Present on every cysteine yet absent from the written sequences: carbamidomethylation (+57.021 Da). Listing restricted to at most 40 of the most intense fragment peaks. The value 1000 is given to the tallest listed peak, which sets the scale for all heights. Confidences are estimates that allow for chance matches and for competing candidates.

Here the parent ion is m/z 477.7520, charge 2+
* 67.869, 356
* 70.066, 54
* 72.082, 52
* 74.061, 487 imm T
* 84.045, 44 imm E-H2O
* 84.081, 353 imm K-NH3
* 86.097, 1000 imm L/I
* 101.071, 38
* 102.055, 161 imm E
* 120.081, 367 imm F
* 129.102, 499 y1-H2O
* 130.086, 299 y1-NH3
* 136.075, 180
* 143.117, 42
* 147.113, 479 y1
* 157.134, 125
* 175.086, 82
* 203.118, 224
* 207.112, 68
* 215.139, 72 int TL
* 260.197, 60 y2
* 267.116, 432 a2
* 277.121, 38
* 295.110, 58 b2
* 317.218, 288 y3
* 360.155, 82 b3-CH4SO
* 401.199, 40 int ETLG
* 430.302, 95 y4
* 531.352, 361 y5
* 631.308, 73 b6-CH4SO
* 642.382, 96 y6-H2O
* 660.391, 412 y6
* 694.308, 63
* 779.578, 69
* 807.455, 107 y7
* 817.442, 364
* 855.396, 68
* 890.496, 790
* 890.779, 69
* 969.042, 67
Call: M[Oxidation]FETLGLK (secure)
Modifications: oxidation on M1
Molecular formula: C43H71N9O13S
Matched intensity: 68%
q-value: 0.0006
Order not fixed by the main ion series: none

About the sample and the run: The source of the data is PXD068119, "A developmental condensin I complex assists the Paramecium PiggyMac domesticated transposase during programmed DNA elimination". Sampled organism(s): Paramecium tetraurelia. Protease: trypsin. Run on timsTOF Pro 2.